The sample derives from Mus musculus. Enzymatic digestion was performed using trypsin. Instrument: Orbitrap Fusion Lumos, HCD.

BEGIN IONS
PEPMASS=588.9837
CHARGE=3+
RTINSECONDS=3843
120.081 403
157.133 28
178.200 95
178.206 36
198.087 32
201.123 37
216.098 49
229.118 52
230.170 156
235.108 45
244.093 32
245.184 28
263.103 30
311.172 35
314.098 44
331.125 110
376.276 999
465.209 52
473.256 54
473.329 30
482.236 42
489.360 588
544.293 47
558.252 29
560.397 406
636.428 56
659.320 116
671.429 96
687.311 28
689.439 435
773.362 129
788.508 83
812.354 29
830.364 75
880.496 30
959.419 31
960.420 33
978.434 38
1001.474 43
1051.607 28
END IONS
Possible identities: {"GSQGGLSQDFVEALK(+229.16)": "strong"}
Modified residues: a TMT 6/10/11-plex tag on K15; Theoretical neutral mass: 1763.9257 Da; Intensity explained: 81%; Backbone bonds with an ion: 6 of 14; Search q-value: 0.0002; Protein's organism: Mus musculus
Peak identities: 120.081 imm. F | 198.087 int. SQ-H2O | 201.123 int. LS | 216.098 int. SQ | 229.118 int. VE | 230.170 tag ion | 235.108 int. DF-CO | 244.093 int. QD | 245.184 y2++ | 263.103 int. DF | 331.125 int. SQD | 376.276 y1 | 482.236 b6-H2O | 489.360 y2 | 560.397 y3 | 671.429 y4-H2O | 689.439 y4 | 788.508 y5 | 812.354 b9-H2O | 830.364 b9 | 959.419 b10-H2O | 960.420 b10-H2O 13C